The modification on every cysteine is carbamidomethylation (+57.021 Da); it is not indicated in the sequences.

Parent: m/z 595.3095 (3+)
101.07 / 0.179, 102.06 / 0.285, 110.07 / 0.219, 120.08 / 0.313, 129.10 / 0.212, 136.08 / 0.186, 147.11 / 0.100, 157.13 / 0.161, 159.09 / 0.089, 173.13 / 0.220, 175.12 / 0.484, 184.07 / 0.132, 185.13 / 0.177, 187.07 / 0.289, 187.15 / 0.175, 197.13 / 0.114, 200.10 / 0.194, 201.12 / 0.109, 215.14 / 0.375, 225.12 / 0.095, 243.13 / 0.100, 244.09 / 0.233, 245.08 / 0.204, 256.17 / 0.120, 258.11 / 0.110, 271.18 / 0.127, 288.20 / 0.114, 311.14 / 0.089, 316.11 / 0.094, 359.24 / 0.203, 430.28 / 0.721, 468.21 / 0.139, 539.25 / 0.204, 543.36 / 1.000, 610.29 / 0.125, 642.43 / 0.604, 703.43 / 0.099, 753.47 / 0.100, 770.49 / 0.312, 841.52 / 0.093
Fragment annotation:
* 175.12 = y(1)
* 288.20 = y(2)
* 359.24 = y(3)
* 430.28 = y(4)
* 543.36 = y(5)
* 642.43 = y(6)
* 770.49 = y(7)
* 841.52 = y(8)
* 243.13 = b(2)
* 271.18 = y(2)-NH3
* 753.47 = y(7)-NH3
* 225.12 = b(2)-H2O
* 468.21 = b(5)-H2O
* 539.25 = b(6)-H2O
* 610.29 = b(7)-H2O
* 102.06 = a(1)
* 215.14 = a(2)
* 157.13 = int LA-CO
* 185.13 = int LA
* 187.07 = int GE
* 200.10 = int AQ
* 244.09 = int GEG
* 245.08 = int DE
* 256.17 = int LAA
* 258.11 = int EGA
* 316.11 = int ADE
* 101.07 = immonium Q
Best hit: ELGEGAAADEAQVLAALR
Reliability: very strong, 99%
Modifications: none
Elemental formula: C75H126N22O28
Monoisotopic mass: 1782.9112 Da
Error: -2.5 ppm
Matched intensity: 77%
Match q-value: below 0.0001
Measured neutral mass: 1782.907 Da

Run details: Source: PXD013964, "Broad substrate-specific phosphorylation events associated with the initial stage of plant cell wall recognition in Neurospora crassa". Biological source: Neurospora crassa. The peptides come from proteins digested with trypsin. The mass spectrometer used for acquisition was Q Exactive.